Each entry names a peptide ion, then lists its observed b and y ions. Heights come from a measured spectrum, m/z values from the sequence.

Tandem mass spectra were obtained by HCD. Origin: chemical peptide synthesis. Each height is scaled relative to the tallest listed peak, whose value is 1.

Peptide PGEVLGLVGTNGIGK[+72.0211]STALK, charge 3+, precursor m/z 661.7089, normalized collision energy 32
776.451   1.000 y7;
666.382   0.365 b7;
383.193   0.334 b4;
147.113   0.271 y1;
284.124   0.258 b3;
519.314   0.222 y5;
946.557   0.201 y9;
496.277   0.175 b5;
553.298   0.168 b6;
765.451   0.154 b8;
432.282   0.102 y4;
155.081   0.095 b2;
331.234   0.087 y3;
260.197   0.076 y2;
889.535   0.074 y8;
1060.600   0.062 y10;
1094.584   0.060 b12;
719.430   0.054 y6;
822.472   0.043 b9;
1218.669   0.039 y12;
581.327   0.033 y11 2+;
388.729   0.032 y7 2+;
862.465   0.019 b18 2+;
1317.737   0.017 y13;
1161.647   0.016 y11;
923.520   0.014 b10;
1264.690   0.013 b14;
360.219   0.012 y6 2+;
850.501   0.012 y17 2+;
1487.843   0.009 y15;
659.372   0.009 y13 2+;
1207.668   0.007 b13;
744.425   0.003 y15 2+

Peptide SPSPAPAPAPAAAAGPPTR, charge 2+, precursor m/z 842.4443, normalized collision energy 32
1076.585   1.000 y12;
175.119   0.880 y1;
1244.675   0.669 y14;
440.214   0.659 b5;
185.092   0.334 b2;
908.495   0.278 y10;
369.177   0.261 b4;
470.272   0.261 y4;
538.796   0.259 y12 2+;
706.886   0.222 y16 2+;
454.751   0.207 y10 2+;
622.841   0.203 y14 2+;
1412.765   0.198 y16;
750.402   0.189 y17 2+;
1499.797   0.172 y17;
272.124   0.145 b3;
598.331   0.132 y6;
490.270   0.125 y11 2+;
1147.622   0.120 y13;
527.294   0.102 y5;
574.315   0.095 y13 2+;
276.167   0.071 y2;
669.368   0.057 y7;
537.267   0.041 b6;
1315.712   0.037 y15;
740.405   0.032 y8;
658.359   0.029 y15 2+;
1015.521   0.022 b12;
1311.669   0.020 b16;
798.928   0.014 y18 2+;
944.484   0.010 b11

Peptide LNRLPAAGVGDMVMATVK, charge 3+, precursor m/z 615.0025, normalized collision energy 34
793.468   1.000 b8;
951.464   0.587 y9;
549.307   0.312 y5;
648.375   0.242 y6;
736.446   0.199 b7;
1064.585   0.151 b11;
665.409   0.140 b6;
418.266   0.137 y4;
894.442   0.136 y8;
779.415   0.135 y7;
347.229   0.130 y3;
497.319   0.112 b4;
397.238   0.107 b8 2+;
147.113   0.104 y1;
384.235   0.102 b3;
892.536   0.082 b9;
246.181   0.066 y2;
1107.554   0.052 y11;
333.208   0.035 b6 2+;
297.690   0.034 b5 2+;
446.772   0.033 b9 2+;
228.134   0.032 b2;
532.796   0.028 b11 2+;
949.558   0.027 b10;
1050.532   0.026 y10;
1195.625   0.026 b12;
249.163   0.025 b4 2+;
475.283   0.017 b10 2+;
1178.591   0.014 y12;
865.458   0.012 y17 2+;
1294.694   0.012 b13;
368.727   0.010 b7 2+;
1249.628   0.009 y13;
673.844   0.009 y14 2+;
808.437   0.008 y16 2+;
390.211   0.005 y7 2+

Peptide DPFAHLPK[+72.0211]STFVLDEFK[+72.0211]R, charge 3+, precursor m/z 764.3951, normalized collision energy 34
879.457   1.000 y6;
766.373   0.841 y5;
978.504   0.612 b8;
978.525   0.612 y7;
681.336   0.497 b6;
651.346   0.460 y4;
489.756   0.275 b8 2+;
522.303   0.228 y3;
1125.594   0.217 y8;
175.119   0.202 y1;
1313.652   0.148 b11;
1313.674   0.148 y10;
568.251   0.143 b5;
1166.584   0.099 b10;
375.235   0.079 y2;
1226.642   0.068 y9;
213.087   0.054 b2;
1065.536   0.048 b9;
778.388   0.042 b7;
533.272   0.039 b9 2+;
360.155   0.036 b3;
1412.721   0.032 b12;
431.193   0.031 b4;
583.796   0.026 b10 2+;
1610.842   0.016 y12;
657.330   0.012 b11 2+;
657.340   0.012 y10 2+;
805.925   0.009 y12 2+;
1513.790   0.009 y11;
440.232   0.009 y6 2+

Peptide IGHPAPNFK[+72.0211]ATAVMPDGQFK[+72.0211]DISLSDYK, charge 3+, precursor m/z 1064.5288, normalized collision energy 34
712.351   1.000 y6;
310.176   0.969 y2;
940.462   0.826 y8;
308.172   0.812 b3;
1684.807   0.755 y14;
517.775   0.691 b9 2+;
476.262   0.667 b5;
512.235   0.665 y4;
1277.664   0.662 b12;
825.435   0.626 y7;
834.426   0.609 b8;
1376.732   0.606 b13;
1034.542   0.595 b9;
1140.578   0.568 y9;
1287.647   0.438 y10;
1507.773   0.433 b14;
1472.727   0.387 y12;
603.817   0.360 b11 2+;
1105.579   0.354 b10;
147.113   0.336 y1;
625.319   0.316 y5;
553.293   0.279 b10 2+;
842.907   0.260 y14 2+;
639.336   0.237 b12 2+;
687.357   0.211 b7;
1206.627   0.189 b11;
425.203   0.187 y3;
1587.754   0.165 y13;
405.224   0.124 b4;
1815.847   0.103 y15;
688.870   0.098 b13 2+;
908.427   0.086 y15 2+;
171.113   0.073 b2

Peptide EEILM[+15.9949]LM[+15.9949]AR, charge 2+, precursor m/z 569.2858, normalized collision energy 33
259.092   1.000 b2;
653.311   0.759 y5;
766.395   0.693 y6;
506.276   0.619 y4;
175.119   0.575 y1;
393.191   0.221 y3;
246.156   0.202 y2;
383.701   0.179 y6 2+;
879.479   0.174 y7;
372.177   0.148 b3;
1008.522   0.064 y8;
745.380   0.043 b6;
440.243   0.035 y7 2+

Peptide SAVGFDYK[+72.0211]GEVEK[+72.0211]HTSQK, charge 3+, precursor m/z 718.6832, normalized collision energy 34
1214.601   1.000 y10;
159.076   0.656 b2;
948.952   0.336 y15 2+;
929.469   0.333 y7;
600.310   0.310 y5;
258.145   0.292 b3;
1414.717   0.283 y11;
707.862   0.275 y11 2+;
463.251   0.259 y4;
1028.537   0.257 y8;
789.394   0.244 y12 2+;
846.907   0.226 y13 2+;
362.203   0.193 y3;
800.426   0.192 y6;
147.113   0.165 y1;
1157.580   0.134 y9;
181.605   0.114 y3 2+;
315.166   0.094 b4;
607.804   0.090 y10 2+;
920.442   0.086 y14 2+;
940.439   0.079 b16 2+;
940.441   0.079 b8;
998.487   0.070 y16 2+;
514.772   0.057 y8 2+;
275.171   0.047 y2;
400.717   0.034 y6 2+

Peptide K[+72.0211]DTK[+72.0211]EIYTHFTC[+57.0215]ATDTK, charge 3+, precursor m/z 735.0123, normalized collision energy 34
248.160   1.000 y2;
316.150   0.647 b2;
417.198   0.544 b3;
147.113   0.435 y1;
746.357   0.224 b5;
363.187   0.167 y3;
1123.552   0.142 b8;
464.235   0.132 y4;
859.441   0.127 b6;
617.314   0.122 b4;
535.272   0.076 y5;
1022.504   0.039 b7;
920.925   0.032 b14 2+

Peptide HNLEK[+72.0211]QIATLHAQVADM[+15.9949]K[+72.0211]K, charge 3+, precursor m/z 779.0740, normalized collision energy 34
147.113   1.000 y1;
252.109   0.921 b2;
822.410   0.742 b6;
1107.579   0.662 b9;
978.492   0.639 y8;
1220.663   0.592 b10;
665.345   0.544 y11 2+;
558.279   0.412 y9 2+;
347.229   0.407 y2;
1115.551   0.384 y9;
679.365   0.358 b11 2+;
1006.532   0.346 b8;
921.479   0.344 b16 2+;
921.493   0.344 y15 2+;
694.352   0.333 b5;
907.455   0.332 y7;
494.264   0.330 y3;
680.328   0.327 y5;
468.251   0.300 b7 2+;
609.291   0.293 y4;
935.495   0.278 b7;
714.883   0.213 b12 2+;
411.709   0.208 b6 2+;
1329.683   0.197 y11;
828.447   0.196 b14 2+;
503.769   0.185 b8 2+;
554.293   0.165 b9 2+;
1042.556   0.162 y17 2+;
494.236   0.160 b4;
365.193   0.150 b3;
347.680   0.144 b5 2+;
1400.720   0.133 y12;
757.406   0.115 y13 2+

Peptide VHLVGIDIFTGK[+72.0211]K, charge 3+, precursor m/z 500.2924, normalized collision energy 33
734.420   1.000 b7;
505.298   0.971 y4;
652.366   0.820 y5;
350.219   0.717 b3;
404.250   0.577 y3;
506.309   0.554 b5;
237.135   0.527 b2;
619.393   0.265 b6;
347.229   0.242 y2;
147.113   0.213 y1;
449.287   0.204 b4;
847.504   0.180 b8;
765.451   0.080 y6;
326.687   0.056 y5 2+;
253.153   0.045 y4 2+;
497.284   0.044 y8 2+

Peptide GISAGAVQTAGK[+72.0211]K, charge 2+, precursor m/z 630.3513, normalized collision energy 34
931.521   1.000 y9;
1089.590   0.595 y11;
803.462   0.586 y7;
704.394   0.501 y6;
576.335   0.485 y5;
171.113   0.420 b2;
1002.558   0.331 y10;
404.250   0.303 y3;
874.499   0.291 y8;
475.287   0.275 y4;
258.145   0.263 b3;
347.229   0.143 y2;
386.203   0.110 b5;
147.113   0.109 y1;
329.182   0.072 b4;
457.241   0.071 b6;
785.415   0.033 b9;
402.235   0.031 y7 2+